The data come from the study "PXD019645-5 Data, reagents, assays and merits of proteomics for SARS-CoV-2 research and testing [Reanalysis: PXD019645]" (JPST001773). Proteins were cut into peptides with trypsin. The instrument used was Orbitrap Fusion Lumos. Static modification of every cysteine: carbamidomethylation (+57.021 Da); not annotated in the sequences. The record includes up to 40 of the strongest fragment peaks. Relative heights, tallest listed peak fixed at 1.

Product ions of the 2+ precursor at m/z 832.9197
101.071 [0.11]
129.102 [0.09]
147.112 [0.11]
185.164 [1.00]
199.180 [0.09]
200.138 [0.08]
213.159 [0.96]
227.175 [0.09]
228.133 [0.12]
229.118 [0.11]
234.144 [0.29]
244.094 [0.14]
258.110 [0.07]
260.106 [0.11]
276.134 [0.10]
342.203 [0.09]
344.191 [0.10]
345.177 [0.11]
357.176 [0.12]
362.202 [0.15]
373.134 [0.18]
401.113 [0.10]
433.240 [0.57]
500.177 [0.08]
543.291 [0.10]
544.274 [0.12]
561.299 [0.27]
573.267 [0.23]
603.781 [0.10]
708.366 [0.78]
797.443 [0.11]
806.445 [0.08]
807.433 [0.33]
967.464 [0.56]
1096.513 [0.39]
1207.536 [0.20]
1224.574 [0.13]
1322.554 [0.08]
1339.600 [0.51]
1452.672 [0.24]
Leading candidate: VLLDQECVFQAQSK [confident, 99%]
Molecular formula: C72H117N19O24S
Error: +0.5 ppm
Explained intensity: 91%
Bonds covered: 12 of 13
Stretches of unproven order: V1-L2
Assignments:
imm. Q 101.071
y1-H2O 129.102
y1 147.112
a2 185.164
int(LL-CO) 199.180
b2 213.159
int(LL) 227.175
int(LD) 229.118
y2 234.144
int(DQ) 244.094
int(QE) 258.110
int(CV) 260.106
int(FQ) 276.134
int(LLD) 342.203
y3-H2O 344.191
y3-NH3 345.177
int(LDQ) 357.176
y3 362.202
int(DQE) 373.134
y4 433.240
y5-H2O 543.291
y5-NH3 544.274
y5 561.299
y10-H2O^2 603.781
y6 708.366
y7 807.433
y8 967.464
y9 1096.513
y10-NH3 1207.536
y10 1224.574
y11-NH3 1322.554
y11 1339.600
y12 1452.672